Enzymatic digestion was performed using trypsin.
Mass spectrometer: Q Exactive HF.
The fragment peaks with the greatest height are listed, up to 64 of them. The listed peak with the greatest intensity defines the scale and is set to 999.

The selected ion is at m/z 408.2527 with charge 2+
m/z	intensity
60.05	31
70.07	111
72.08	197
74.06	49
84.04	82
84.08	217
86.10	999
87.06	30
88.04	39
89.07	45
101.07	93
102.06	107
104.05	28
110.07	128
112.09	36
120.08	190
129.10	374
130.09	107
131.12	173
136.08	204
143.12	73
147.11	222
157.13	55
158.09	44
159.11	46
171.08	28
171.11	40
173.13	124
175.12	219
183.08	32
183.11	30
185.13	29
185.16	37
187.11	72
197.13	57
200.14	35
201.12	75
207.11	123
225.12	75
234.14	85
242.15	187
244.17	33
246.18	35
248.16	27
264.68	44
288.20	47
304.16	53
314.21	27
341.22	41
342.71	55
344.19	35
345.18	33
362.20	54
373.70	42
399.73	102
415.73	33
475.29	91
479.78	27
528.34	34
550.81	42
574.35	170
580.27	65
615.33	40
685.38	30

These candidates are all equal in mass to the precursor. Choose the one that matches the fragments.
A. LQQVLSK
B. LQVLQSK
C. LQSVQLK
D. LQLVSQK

The peptide is LQVLQSK (B). The counts of b and y ions that match are 4 for A, 7 for B, 4 for C and 4 for D.

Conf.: secure
Peak assignments: 60.05: imm S | 72.08: imm V | 84.04: imm Q-NH3 | 84.08: imm K-NH3 | 86.10: imm L/I | 101.07: imm Q | 129.10: y1-H2O+ | 130.09: y1-NH3+ | 147.11: y1+ | 225.12: b2-NH3+ | 234.14: y2+ | 242.15: b2+ | 341.22: b3+ | 342.71: y6-H2O++ | 344.19: y3-H2O+ | 345.18: y3-NH3+ | 362.20: y3+ | 475.29: y4+ | 574.35: y5+ | 685.38: y6-NH3+